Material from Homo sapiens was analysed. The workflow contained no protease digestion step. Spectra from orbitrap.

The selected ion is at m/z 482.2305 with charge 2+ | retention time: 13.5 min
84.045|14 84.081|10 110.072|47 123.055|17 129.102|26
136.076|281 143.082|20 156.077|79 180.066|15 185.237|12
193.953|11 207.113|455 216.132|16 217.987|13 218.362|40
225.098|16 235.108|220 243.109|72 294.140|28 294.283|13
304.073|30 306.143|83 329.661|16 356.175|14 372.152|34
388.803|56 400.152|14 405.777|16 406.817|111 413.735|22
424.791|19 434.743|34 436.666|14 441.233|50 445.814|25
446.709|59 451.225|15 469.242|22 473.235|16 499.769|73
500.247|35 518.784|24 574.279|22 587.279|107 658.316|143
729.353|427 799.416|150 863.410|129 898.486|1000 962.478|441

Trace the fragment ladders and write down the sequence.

The 2+ precursor ion, m/z 482.2305, has neutral mass 962.446 Da.

y series, read from the C-terminus, starting from water plus a proton (19.018):
y1 156.077: +137.059 = H
y2 243.109: +87.032 = S
y3 372.152: +129.043 = E
y4 500.247: +128.095 = K
y5 587.279: +87.032 = S
y6 658.316: +71.037 = A
y7 729.353: +71.037 = A
Mass difference, last y ion to MH+: 234.10 = a gap, perhaps A + Y, or F + S, or H + P

b series | from N-terminus | start H+ (1.007):
b2 235.108: +234.101 = a gap, perhaps A + Y, or F + S, or H + P
b3 306.143: +71.035 = A

What the steps support is [gap 234.101]AASKESH; they leave the rest open.

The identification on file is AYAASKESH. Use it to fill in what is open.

AY accounts for the 234.101 gap (calc. 234.100).
Whole peptide: calculated 962.446 Da, measured 962.446.

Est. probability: 0.99
Fragment ions:
- E-H2O immonium, 84.045
- K-NH3 immonium, 84.081
- H immonium, 110.072
- Y immonium, 136.076
- int. AA, 143.082
- y1, 156.077
- a2, 207.113
- y2-H2O, 225.098
- b2, 235.108
- y2, 243.109
- y5++, 294.140
- b3, 306.143
- y6++, 329.661
- y7-H2O++, 356.175
- y3, 372.152
- y8++, 446.709
- y4, 500.247
- y5, 587.279
- y6, 658.316
- y7, 729.353